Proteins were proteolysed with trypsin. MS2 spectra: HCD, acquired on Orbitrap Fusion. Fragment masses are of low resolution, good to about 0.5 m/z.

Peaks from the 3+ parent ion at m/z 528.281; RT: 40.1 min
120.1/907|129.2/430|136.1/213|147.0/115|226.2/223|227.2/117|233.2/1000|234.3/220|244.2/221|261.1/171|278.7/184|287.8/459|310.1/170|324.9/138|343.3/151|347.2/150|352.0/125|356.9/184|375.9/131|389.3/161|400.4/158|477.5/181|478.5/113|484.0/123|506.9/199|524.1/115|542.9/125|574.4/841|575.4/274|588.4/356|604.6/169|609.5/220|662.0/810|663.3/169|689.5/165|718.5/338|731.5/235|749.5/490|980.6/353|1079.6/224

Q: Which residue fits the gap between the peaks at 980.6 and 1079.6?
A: Delta = 99.0; match: valine (V) (residue mass 99.1).

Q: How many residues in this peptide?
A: A total of 14 residues.

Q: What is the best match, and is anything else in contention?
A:
#1 FIDKVGAYDPMKAK, very high

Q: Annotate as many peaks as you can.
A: 120.1: imm(F), 129.2: y1-H2O, 136.1: imm(Y), 147.0: y1, 233.2: a2, 261.1: b2, 287.8: y5^2, 477.5: y4, 574.4: y5, 575.4: y5 iso1, 604.6: y11^2, 662.0: y12^2, 689.5: y6, 718.5: y13^2, 731.5: b7, 980.6: y9, 1079.6: y10

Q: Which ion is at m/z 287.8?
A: Identity of m/z 287.8: y5^2 - the last 5 residues (PMKAK), charge 2+.

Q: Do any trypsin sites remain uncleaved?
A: 2 in total, after K4 and K12.

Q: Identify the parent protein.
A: Small ribosomal subunit protein bS16 (rpsP, A9W0G1), residues 33 to 46.

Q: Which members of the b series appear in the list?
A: b2 and b7.